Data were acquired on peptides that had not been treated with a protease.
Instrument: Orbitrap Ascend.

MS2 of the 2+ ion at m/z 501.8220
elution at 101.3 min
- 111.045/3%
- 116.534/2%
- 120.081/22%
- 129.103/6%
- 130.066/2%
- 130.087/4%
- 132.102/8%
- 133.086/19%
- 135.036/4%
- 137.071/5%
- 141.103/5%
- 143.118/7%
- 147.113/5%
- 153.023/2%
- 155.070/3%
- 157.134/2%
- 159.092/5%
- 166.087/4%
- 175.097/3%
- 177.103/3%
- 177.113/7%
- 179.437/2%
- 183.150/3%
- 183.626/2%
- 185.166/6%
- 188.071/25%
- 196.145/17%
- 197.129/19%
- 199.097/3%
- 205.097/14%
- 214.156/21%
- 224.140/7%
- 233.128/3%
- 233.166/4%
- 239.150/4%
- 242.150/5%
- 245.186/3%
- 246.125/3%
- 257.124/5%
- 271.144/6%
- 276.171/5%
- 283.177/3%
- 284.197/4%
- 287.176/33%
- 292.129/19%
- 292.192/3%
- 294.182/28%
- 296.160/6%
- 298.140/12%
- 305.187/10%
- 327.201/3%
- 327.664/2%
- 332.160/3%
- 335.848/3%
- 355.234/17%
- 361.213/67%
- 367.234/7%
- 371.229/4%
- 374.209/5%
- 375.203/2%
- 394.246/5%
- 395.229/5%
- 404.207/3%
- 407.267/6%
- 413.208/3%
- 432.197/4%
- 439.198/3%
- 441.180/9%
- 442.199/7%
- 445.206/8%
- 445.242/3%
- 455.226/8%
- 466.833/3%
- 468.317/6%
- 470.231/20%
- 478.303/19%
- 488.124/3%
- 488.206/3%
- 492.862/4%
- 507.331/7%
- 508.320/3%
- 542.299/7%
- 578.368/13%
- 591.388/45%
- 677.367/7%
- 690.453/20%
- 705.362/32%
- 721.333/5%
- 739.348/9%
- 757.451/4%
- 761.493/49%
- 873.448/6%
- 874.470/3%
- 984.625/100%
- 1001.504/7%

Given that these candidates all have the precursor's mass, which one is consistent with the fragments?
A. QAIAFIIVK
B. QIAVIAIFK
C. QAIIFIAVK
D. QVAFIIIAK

QIAVIAIFK, candidate B.

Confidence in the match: 0.99
Fragment annotation:
120.081  imm F
129.103  y1-H2O
130.087  y1-NH3
147.113  y1
214.156  a2
224.140  b2-H2O
242.150  b2
276.171  y2-H2O
284.197  internal IAV
294.182  y2
296.160  b3-NH3
355.234  internal AVIA
394.246  b4-H2O
395.229  b4-NH3
407.267  y3
478.303  y4
507.331  b5-H2O
578.368  b6-H2O
591.388  y5
690.453  y6
761.493  y7